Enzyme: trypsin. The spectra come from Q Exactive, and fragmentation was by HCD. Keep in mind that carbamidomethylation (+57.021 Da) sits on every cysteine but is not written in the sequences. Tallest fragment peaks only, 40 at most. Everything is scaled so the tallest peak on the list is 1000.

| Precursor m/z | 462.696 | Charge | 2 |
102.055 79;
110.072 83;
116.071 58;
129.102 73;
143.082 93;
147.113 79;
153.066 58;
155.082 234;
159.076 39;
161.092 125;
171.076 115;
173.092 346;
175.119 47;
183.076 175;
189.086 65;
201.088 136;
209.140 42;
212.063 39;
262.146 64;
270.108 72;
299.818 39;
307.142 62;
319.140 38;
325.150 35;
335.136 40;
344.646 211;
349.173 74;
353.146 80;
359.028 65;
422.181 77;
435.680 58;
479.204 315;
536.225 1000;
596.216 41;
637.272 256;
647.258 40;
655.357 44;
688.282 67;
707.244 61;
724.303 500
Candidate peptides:
- EASTGGCSR: 0.99
Chemical formula: C33H57N13O16S | Theoretical neutral mass: 923.3767 Da | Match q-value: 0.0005 | Residues whose order the peaks leave open: E1-A2, C7-S8
Fragment matches: 102.055: a1 | 159.076: internal AS | 161.092: internal ST-CO | 171.076: internal ST-H2O | 173.092: a2 | 175.119: y1 | 183.076: b2-H2O | 189.086: internal ST | 201.088: b2 | 270.108: b3-H2O | 319.140: y6²⁺ | 422.181: y3 | 479.204: y4 | 536.225: y5 | 637.272: y6 | 724.303: y7